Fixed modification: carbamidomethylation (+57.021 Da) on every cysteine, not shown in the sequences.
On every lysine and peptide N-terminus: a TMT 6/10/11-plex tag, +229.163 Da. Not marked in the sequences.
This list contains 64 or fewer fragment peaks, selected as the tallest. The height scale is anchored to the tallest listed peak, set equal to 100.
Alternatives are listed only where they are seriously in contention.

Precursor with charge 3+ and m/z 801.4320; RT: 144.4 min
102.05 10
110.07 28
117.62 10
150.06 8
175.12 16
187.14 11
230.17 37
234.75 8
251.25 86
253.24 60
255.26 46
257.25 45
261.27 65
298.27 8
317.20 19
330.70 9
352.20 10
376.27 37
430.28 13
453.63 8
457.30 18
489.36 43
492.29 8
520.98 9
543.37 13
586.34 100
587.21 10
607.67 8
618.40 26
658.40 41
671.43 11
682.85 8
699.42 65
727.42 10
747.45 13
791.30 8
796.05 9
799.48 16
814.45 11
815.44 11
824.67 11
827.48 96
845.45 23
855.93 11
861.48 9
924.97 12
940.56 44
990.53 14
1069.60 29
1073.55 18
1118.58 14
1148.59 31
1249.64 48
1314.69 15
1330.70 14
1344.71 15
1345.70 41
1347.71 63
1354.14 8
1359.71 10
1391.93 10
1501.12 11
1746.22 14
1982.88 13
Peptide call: NLEIQLENTGAENEELK
Match probability: 99%
Modified residues: only the fixed ones; Formula: C97[13C]8H174N24[15N]2O37; Monoisotopic mass: 2401.2742 Da; Matched intensity: 38%; Backbone bonds with an ion: 13 of 16; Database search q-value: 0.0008; Organism: Mytilus galloprovincialis; Precursor neutral mass: 2401.274 Da
Interpreted peaks: 376.27 is y1, 489.36 is y2, 618.40 is y3, 747.45 is y4, 861.48 is y5, 990.53 is y6, 1118.58 is y8, 457.30 is b2, 586.34 is b3, 699.42 is b4, 827.48 is b5, 940.56 is b6, 1069.60 is b7, 671.43 is a4, 799.48 is a5, 102.05 is immonium E, 230.17 is cleaved tag

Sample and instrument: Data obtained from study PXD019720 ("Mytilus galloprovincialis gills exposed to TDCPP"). Sample source (organism): Mytilus galloprovincialis. Enzyme: trypsin. The mass spectrometer used for acquisition was LTQ Orbitrap Elite.